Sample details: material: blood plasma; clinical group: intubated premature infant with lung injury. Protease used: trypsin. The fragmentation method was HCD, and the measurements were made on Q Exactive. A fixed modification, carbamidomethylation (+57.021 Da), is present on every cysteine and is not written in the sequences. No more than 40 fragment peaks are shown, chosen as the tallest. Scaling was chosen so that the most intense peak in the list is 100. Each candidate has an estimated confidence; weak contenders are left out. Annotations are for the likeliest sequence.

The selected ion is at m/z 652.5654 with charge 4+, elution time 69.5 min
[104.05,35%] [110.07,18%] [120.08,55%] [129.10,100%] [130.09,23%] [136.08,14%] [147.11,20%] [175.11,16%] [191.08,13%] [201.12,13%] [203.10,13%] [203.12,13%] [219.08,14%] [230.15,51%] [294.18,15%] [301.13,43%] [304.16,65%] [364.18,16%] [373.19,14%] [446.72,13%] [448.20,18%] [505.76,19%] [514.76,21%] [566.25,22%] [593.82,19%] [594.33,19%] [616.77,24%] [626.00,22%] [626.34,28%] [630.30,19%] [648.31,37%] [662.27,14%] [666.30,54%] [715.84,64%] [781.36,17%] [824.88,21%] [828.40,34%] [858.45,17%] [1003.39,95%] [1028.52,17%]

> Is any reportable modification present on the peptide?
Modifications to report: none.

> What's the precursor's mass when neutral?
It comes to 2606.232 Da, via (m/z − 1.00728) × 4.

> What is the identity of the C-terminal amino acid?
That is arginine (R).

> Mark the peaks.
y2 +ER 304.16, y5 +NED 662.27, y8 +PED 1003.39, y9²⁺ +K 566.25, y10²⁺ +T 616.77, y11²⁺ +V 666.30, y12²⁺ +V 715.84, y13²⁺ +M 781.36, y14²⁺ +S 824.88, b2 +YH 301.13, b3 +F 448.20, b5 +VT 648.31, b6²⁺ +P 373.19, b7 +L 858.45, b5-H2O 630.30, b6-H2O²⁺ 364.18, b9-H2O 1028.52, b9-H2O²⁺ 514.76, int SM-CO 191.08, int VT 201.12, int SM 219.08, int TK 230.15, immonium M 104.05, immonium H 110.07, immonium F 120.08, immonium Y 136.08

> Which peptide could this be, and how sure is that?
#1 YHFVTPLTSMVVTKPEDNEDER (99%)

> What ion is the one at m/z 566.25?
At m/z 566.25 the ion is y9²⁺, which denotes the last 9 residues (KPEDNEDER), charge 2+.

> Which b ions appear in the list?
b2, b3, b5, b6 and b7.